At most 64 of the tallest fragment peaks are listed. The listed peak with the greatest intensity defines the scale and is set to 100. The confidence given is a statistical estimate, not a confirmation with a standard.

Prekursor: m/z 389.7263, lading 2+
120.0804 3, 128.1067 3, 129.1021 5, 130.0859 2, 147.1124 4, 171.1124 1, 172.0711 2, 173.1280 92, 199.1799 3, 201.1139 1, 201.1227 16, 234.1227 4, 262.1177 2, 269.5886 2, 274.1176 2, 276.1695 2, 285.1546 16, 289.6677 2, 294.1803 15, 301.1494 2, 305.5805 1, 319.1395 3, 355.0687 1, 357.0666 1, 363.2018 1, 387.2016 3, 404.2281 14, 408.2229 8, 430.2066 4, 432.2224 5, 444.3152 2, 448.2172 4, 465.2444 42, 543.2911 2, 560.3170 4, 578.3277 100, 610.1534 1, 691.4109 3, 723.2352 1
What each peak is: y1 = 147.1124, y2 = 294.1803, y3 = 408.2229, y4 = 465.2444, y5 = 578.3277, y5++ = 289.6677, y6 = 691.4109, b2 = 201.1227, y1-H2O = 129.1021, y1-NH3 = 130.0859, y2-H2O = 276.1695, y4-NH3 = 448.2172, a2 = 173.1280, int(LG) = 171.1124, int(GN) = 172.0711, int(NF-CO) = 234.1227, int(NF) = 262.1177, int(LGN) = 285.1546, int(GNF) = 319.1395, int(LGNF) = 432.2224, immonium F = 120.0804
Leading candidate: SLLGNFK (firm, 99%)
PTMs: none
Elemental formula: C36H59N9O10
Calculated mass: 777.4385 Da
Explained intensity: 87%
Observed mass: 777.438 Da

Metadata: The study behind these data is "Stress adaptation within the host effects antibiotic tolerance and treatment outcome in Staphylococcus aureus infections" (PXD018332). In terms of species, the sample is from Staphylococcus aureus. The study asks how host-mediated stress (acidic pH, neutrophils, murine abscesses) and antibiotic treatment promote antibiotic-tolerant persisters in Staphylococcus aureus. Proteomics of insoluble protein fractions was used to link protein aggregation with dormancy and regrowth. Sample details: extract: insoluble protein fraction, trypsin digest. The proteins were cleaved with trypsin. The instrument was Q Exactive.